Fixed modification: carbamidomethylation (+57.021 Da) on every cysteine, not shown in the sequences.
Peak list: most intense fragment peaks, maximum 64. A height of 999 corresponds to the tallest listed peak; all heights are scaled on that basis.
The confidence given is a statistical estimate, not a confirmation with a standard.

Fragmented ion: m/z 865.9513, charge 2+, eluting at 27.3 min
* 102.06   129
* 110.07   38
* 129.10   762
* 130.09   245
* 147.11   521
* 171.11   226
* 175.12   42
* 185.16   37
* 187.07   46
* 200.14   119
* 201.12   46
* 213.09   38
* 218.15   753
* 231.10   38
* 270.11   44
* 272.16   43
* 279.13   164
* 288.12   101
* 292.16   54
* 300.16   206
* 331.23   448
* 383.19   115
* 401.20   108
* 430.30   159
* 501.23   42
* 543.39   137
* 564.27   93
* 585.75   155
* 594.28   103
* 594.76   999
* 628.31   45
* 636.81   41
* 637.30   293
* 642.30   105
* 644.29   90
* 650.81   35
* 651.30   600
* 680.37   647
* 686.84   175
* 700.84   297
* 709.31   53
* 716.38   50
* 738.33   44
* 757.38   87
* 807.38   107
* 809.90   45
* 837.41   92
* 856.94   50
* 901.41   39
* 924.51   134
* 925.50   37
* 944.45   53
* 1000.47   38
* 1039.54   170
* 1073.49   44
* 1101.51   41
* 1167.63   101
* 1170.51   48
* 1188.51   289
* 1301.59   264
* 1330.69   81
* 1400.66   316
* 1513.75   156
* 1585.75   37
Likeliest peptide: LGETYKDHEN[Deamidated]IVIAK
Reliability: 0.99
Close rivals: -
PTMs: deamidation on N10
Theoretical neutral mass: 1729.8887 Da
Cleavages seen: 13 of 14
From protein: Protein disulfide-isomerase (P4HB, P07237)
Order taken from the database: L1-G2
Fragment matches:
mz,ion
102.06,imm. E
110.07,imm. H
129.10,y_1-H2O
130.09,y_1-NH3
147.11,y_1
171.11,b_2
187.07,int GE
200.14,y_2-H2O
201.12,y_2-NH3
213.09,int ET-H2O
218.15,y_2
231.10,int ET
270.11,int GET-H2O
272.16,a_3
288.12,int GET
292.16,int YK
300.16,b_3
331.23,y_3
383.19,b_4-H2O
401.20,b_4
430.30,y_4
543.39,y_5
564.27,b_5
585.75,b_10-H2O²⁺
594.76,b_10²⁺
642.30,b_11-H2O²⁺
651.30,b_11²⁺
700.84,b_12²⁺
716.38,y_12²⁺
757.38,b_13²⁺
807.38,b_7
856.94,p-H2O²⁺
924.51,y_8
944.45,b_8
1039.54,y_9
1073.49,b_9
1167.63,y_10
1170.51,b_10-H2O
1188.51,b_10
1301.59,b_11
1330.69,y_11
1400.66,b_12
1513.75,b_13

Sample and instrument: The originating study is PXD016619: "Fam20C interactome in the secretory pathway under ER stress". The sample analysed here came from Homo sapiens. Anti-FLAG immunoprecipitation from HepG2 lysates, SDS-PAGE, in-gel trypsin digestion; nano-LC on C18 column, Q Exactive, data-dependent top-20 HCD, positive mode. The sample: strain: HepG2; material: cells; genotype: FLAG-tagged Fam20C overexpression; extract: anti-FLAG immunoprecipitation, in-gel digest. The digesting enzyme was trypsin. Acquired on Q Exactive with HCD.